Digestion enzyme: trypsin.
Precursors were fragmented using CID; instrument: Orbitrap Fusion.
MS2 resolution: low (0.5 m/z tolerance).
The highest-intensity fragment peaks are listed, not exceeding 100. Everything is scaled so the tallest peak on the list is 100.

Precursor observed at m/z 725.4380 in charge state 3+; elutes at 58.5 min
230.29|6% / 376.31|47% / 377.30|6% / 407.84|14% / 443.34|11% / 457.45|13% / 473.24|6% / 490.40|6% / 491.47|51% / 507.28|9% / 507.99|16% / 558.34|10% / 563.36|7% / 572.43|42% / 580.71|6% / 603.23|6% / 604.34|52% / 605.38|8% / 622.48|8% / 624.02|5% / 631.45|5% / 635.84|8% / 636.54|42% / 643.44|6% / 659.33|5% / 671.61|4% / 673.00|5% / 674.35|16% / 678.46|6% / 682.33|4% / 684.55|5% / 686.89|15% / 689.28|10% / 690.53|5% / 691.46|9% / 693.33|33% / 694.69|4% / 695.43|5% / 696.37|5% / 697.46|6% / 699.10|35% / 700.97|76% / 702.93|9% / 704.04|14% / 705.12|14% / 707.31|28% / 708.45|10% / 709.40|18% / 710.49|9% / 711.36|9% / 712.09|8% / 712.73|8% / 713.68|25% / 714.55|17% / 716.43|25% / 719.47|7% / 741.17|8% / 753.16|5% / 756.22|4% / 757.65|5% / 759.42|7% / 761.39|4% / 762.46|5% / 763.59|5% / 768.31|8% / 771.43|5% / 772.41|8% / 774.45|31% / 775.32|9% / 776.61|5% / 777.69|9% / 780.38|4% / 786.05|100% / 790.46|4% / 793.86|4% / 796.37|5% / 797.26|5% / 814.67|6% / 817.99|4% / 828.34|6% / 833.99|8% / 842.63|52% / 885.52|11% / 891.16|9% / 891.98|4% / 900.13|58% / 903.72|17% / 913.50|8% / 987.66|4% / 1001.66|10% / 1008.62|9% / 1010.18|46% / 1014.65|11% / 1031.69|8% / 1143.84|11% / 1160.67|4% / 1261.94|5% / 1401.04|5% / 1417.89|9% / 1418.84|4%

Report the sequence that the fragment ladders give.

From precursor m/z 725.4380 and charge 3+, the neutral mass comes to 2173.292 Da.

Reading from the C-terminal end, the y series starts at water plus a proton (19.018):
y1 376.31: +357.29 = K(+229.16)
y2 491.47: +115.16 = D
y3 604.34: +112.87 = L/I
y(n) 774.45: +170.11 = a gap (could be A + V, or G + L/I, in either order)
y(n) 903.72: +129.27 = E
y(n) 1031.69: +127.97 = Q
y(n) 1160.67: +128.98 = E
y(n) 1261.94: +101.27 = T
From the end of the y ladder to the whole peptide (MH+): 912.36 = an unread stretch

We read the b series from the N-terminus, starting from a proton (1.007):
b(n) 814.67: +813.66 = an unread stretch
b(n) 1143.84: +329.17 = an unread stretch
b(n) 1401.04: +257.20 = a gap (could be A + W, or C(+57.02) + P, or E + Q, or R + T, in either order)

From b 814.67, y 1261.94 and the neutral mass: 98.70 = V

The steps fix {813.66}VTEQE{170.11}LDK(tmt), where a mass stands for residues that they leave open. L = Leu or Ile.

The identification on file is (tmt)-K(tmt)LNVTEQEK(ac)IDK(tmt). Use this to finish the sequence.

813.66 = (tmt)-K(tmt)LN (calculated 813.548)
170.11 = K(ac) (calculated 170.106)
The peptide's calculated mass is 2173.293 Da.

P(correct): 99%
Ions assigned:
* 376.31 = y1+
* 491.47 = y2+
* 604.34 = y3+
* 774.45 = y4+
* 903.72 = y5+
* 1031.69 = y6+
* 1160.67 = y7+
* 1261.94 = y8+
* 631.45 = y8++
* 814.67 = b3+
* 407.84 = b3++
* 457.45 = b4++
* 1143.84 = b6+
* 572.43 = b6++
* 636.54 = b7++
* 1401.04 = b8+
* 700.97 = b8++
* 786.05 = b9++
* 842.63 = b10++
* 900.13 = b11++
* 757.65 = y4-NH3+
* 622.48 = y8-H2O++
* 891.16 = b11-H2O++
* 507.99 = b5++ or y6-NH3++
* 1014.65 = b5+ or y6-NH3+
* 377.30 = y1+ M+1
* 605.38 = y3+ M+1
* 775.32 = y4+ M+1